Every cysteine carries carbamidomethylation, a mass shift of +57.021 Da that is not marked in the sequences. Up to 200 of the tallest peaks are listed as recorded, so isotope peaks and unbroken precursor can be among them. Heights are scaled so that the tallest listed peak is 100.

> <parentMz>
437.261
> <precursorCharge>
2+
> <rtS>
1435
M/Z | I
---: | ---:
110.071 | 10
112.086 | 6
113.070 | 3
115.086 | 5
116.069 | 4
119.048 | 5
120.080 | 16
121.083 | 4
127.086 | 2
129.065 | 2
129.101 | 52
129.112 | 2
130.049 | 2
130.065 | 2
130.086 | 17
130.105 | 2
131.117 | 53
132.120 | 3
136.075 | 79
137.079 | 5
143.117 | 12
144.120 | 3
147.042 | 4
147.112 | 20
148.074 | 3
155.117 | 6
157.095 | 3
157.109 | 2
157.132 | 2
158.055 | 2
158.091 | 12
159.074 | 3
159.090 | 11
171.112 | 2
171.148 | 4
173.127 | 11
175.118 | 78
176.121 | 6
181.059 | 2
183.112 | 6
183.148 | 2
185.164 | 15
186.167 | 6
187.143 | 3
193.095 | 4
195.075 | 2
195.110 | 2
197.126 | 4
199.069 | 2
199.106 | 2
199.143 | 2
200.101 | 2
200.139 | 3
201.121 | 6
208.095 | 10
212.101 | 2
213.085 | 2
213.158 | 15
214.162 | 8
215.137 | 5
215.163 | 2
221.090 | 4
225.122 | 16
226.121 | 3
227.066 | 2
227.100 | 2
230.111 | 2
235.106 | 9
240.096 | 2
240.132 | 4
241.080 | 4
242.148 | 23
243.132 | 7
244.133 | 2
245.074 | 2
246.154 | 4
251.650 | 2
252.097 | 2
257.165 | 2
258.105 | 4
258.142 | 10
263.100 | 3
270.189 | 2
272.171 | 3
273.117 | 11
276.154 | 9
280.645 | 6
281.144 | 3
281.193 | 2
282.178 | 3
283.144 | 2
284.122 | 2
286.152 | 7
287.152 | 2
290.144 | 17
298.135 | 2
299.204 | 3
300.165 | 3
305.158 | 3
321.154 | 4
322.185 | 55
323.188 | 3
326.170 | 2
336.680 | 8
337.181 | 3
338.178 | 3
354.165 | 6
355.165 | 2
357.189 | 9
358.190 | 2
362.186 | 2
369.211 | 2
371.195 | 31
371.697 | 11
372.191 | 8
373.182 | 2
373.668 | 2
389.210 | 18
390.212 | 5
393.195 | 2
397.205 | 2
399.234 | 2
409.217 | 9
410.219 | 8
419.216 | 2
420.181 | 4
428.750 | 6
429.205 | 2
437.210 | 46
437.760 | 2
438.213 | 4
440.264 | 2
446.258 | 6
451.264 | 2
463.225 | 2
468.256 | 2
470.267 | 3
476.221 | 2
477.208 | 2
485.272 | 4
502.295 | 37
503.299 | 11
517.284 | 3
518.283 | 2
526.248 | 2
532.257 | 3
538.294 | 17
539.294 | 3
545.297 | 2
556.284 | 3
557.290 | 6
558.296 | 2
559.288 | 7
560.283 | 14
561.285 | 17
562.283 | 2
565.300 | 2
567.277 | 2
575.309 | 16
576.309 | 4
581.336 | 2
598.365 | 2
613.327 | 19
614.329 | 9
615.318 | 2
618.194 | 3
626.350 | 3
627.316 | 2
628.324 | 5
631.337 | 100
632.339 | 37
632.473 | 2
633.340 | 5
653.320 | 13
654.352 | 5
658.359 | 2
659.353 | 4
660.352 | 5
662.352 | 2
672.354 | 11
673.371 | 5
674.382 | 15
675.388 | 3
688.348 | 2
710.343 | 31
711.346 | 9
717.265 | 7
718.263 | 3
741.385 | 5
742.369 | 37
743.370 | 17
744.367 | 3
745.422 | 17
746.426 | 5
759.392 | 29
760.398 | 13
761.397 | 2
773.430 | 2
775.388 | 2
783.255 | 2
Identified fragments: 129.10 (y1-H2O) | 147.11 (y1) | 130.09 (y1-NH3) | 745.42 (y6) | 575.31 (y4) | 674.38 (y5) | 159.09 (Imm-W) | 258.14 (y2-H2O) | 276.15 (y2) | 183.11 (b2-NH3) | 428.75 (p-NH3^2) | 746.43 (y6+i) | 576.31 (y4+i) | 200.14 (b2) | 299.20 (b3) | 675.39 (y5+i) | 282.18 (b3-NH3) | 468.26 (b4-NH3) | 581.34 (b5-NH3) | 598.37 (b5) | 281.19 (b3-H2O)
Sequence: KAVWLEK
Est. probability: 0.90
Chemical formula: C42H68N10O10
Residues the ladder does not order: W4-L5
Looks chimeric with: LQELVDR (2+), giving 175.12 (y1) | 242.15 (b2) | 290.14 (y2) | 389.21 (y3) | 502.30 (y4) | 631.34 (y5) | 759.39 (y6)

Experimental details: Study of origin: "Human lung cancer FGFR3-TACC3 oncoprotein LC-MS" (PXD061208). Species of origin: Homo sapiens. The sample: strain: A549; material: cell lysate immunoprecipitate; extract: anti-FLAG immunoprecipitation. Peptides were produced with trypsin as the protease. MS instrument: Orbitrap Exploris 480 | fragmentation: HCD.